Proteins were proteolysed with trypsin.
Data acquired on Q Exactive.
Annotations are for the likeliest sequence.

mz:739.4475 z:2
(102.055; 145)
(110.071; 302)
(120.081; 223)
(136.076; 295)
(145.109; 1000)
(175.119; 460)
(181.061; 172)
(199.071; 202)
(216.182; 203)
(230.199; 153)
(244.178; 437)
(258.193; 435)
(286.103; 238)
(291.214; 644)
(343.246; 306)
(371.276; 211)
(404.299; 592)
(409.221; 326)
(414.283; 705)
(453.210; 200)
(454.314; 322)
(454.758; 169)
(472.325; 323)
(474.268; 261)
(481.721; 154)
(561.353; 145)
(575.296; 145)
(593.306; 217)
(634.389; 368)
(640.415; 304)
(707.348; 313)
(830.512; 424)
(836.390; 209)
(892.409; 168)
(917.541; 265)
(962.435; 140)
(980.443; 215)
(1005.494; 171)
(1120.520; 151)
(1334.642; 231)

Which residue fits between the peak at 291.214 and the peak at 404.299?
The gap equals 113.085 and corresponds to leucine or isoleucine (L/I), which has a residue mass of 113.084.

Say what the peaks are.
- y1, 291.214
- y2, 404.299
- y4, 634.389
- y6, 830.512
- y7, 917.541
- b1, 244.178
- b2, 343.246
- b3, 414.283
- b4, 561.353
- a1, 216.182
- E immonium, 102.055
- F immonium, 120.081
- cleaved tag, 145.109

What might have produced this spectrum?
(+144.10)-VVAFSPVTELK(+144.10) [99%]

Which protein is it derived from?
ATP-dependent 6-phosphofructokinase, liver type (Pfkl, P12382), residues 716 to 726.

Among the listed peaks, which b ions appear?
b1, b2, b3 and b4.